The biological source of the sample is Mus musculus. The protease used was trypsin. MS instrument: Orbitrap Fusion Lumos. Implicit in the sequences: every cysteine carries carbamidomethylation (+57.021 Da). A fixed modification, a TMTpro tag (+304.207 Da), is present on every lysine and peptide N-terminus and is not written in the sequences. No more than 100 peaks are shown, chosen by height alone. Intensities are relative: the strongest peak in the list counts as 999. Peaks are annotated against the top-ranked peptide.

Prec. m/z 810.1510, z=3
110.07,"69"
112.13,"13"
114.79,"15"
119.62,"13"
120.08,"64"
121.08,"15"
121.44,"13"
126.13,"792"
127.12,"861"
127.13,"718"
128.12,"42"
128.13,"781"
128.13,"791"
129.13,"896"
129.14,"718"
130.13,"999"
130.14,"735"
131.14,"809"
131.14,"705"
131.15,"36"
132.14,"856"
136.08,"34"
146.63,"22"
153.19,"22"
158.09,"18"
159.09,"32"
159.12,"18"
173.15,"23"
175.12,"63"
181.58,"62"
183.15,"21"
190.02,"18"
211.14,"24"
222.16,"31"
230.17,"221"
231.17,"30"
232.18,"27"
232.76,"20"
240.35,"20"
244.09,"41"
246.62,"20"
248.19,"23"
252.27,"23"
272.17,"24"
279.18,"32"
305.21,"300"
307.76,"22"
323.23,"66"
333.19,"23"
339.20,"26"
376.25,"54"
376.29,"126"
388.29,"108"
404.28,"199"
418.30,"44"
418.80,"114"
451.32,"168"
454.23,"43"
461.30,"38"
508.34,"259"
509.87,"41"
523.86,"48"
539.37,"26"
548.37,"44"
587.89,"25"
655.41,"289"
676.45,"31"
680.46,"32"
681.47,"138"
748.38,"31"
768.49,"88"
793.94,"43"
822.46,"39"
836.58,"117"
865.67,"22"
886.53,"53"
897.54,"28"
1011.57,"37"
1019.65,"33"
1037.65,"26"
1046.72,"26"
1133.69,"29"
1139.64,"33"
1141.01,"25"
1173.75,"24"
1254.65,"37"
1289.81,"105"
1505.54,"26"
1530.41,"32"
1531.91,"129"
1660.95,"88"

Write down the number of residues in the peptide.
The peptide is 13 residues long.

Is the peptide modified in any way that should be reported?
No, nothing to report.

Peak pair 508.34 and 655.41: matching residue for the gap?
The residue matching the gap of 147.07 is phenylalanine (F), residue mass 147.07.

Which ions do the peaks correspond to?
m/z 451.32: y1 +K
m/z 508.34: y2 +G
m/z 655.41: y3 +F
m/z 768.49: y4 +L
m/z 897.54: y5 +E
m/z 1011.57: y6 +N
m/z 1139.64: y7 +Q
m/z 1254.65: y8 +D
m/z 404.28: b1 +V
m/z 836.58: b2 +K
m/z 418.80: b2 2+
m/z 1046.72: b4 +PL
m/z 523.86: b4 2+
m/z 587.89: b5 2+ +Q
m/z 1289.81: b6 +D
m/z 1531.91: b8 +QN
m/z 1660.95: b9 +E
m/z 822.46: b9-NH3 2+
m/z 376.29: a1
m/z 183.15: PL-CO internal
m/z 211.14: PL internal
m/z 244.09: QD internal
m/z 339.20: PLQ internal
m/z 454.23: PLQD internal
m/z 120.08: F immonium
m/z 305.21: cleaved tag
m/z 126.13: reporter
m/z 127.12: reporter
m/z 127.13: reporter
m/z 128.12: reporter
m/z 128.13: reporter
m/z 128.13: reporter
m/z 129.13: reporter
m/z 129.14: reporter
m/z 130.13: reporter
m/z 130.14: reporter
m/z 131.14: reporter
m/z 131.14: reporter
m/z 131.15: reporter
m/z 132.14: reporter
m/z 121.08: F immonium iso1

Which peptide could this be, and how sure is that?
VKPLQDQNELFGK (near certain)

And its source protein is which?
Splicing factor 3A subunit 3 (Sf3a3, Q9D554), residues 200 to 212.

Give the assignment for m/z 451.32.
Peak at m/z 451.32, assigned y1: the last residue (K), charge 1+.

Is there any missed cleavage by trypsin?
Zero missed sites.